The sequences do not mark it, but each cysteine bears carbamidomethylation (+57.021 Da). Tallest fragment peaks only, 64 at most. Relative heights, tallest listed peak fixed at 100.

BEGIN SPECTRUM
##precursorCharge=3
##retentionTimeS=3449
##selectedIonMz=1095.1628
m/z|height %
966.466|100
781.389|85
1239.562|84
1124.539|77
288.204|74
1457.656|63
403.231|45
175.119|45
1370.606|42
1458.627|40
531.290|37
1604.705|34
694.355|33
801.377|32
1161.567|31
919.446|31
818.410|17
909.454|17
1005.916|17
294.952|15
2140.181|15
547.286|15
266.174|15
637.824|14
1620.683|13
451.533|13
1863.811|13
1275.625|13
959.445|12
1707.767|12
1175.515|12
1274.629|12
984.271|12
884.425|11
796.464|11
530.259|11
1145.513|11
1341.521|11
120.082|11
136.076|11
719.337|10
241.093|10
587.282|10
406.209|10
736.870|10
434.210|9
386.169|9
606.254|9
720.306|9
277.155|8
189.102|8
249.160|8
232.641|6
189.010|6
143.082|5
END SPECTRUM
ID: IYGNVGDVTGGQLM(+15.99)NGSFSMDGTGQSYQDLR
Match confidence: 99%
Could also be: -
Modifications: oxidation on M14; Molecular formula: C137H211N39O51S2; Precursor mass error: +3.3 ppm; Cleavages seen: 20 of 30; Taxon: Homo sapiens
Peak annotations:
mz,ion
966.466,y8
781.389,y6
1239.562,y11
1124.539,y10
288.204,y2
1457.656,y13
403.231,y3
175.119,y1
1370.606,y12
531.290,y4
1604.705,y14
694.355,y5
801.377,b8-NH3
1161.567,b12
919.446,b9
818.410,b8
909.454,y7
547.286,b5
1275.625,b13 isotope
959.445,b10-NH3
1274.629,b13
530.259,b5-NH3
1145.513,y21-H2O^2
120.082,F immonium
136.076,Y immonium
719.337,b7
587.282,b6-NH3
386.169,internal NVGD
720.306,y13-H2O^2
277.155,b2
249.160,a2

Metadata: Material from Homo sapiens was analysed. Digested with trypsin. Precursor fragmentation: HCD.